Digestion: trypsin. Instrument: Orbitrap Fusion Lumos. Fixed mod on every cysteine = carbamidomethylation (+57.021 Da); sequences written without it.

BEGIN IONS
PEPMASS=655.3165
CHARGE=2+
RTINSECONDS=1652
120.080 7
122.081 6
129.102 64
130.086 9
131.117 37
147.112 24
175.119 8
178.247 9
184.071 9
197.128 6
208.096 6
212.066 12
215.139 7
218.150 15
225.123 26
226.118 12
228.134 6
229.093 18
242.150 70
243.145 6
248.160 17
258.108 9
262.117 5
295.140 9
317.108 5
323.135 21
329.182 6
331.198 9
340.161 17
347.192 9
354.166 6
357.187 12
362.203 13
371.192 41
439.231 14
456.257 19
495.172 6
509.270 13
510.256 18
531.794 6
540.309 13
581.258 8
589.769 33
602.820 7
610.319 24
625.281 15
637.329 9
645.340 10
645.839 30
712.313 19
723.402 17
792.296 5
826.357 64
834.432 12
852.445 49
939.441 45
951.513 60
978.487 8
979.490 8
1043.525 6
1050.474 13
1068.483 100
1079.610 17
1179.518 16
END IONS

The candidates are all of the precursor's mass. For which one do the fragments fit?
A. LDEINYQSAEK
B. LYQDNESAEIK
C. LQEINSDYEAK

C, peptide LQEINSDYEAK. Count of matched b and y ions: 2 for A, 1 for B and 11 for C.

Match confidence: almost certain
Fragment matches:
mz,ion
129.102,y1-H2O
130.086,y1-NH3
147.112,y1
218.150,y2
225.123,b2-NH3
228.134,int(IN)
242.150,b2
258.108,int(QE)
317.108,int(NSD)
329.182,y3-H2O
347.192,y3
354.166,b3-NH3
371.192,b3
495.172,int(SDYE)
510.256,y4
589.769,y10-H2O++
625.281,y5
712.313,y6
826.357,y7
939.441,y8
1050.474,y9-H2O
1068.483,y9
1179.518,y10-NH3
Another precursor seems to contribute: NNKVELTFNTK, charge 2, m/z 654.35; its peaks: b2 229.093, y2 248.160, b3 357.187, y3 362.203, b4 456.257, y4 509.270, y5 610.319, y6 723.402, y7 852.445, y8 951.513, y9 1079.610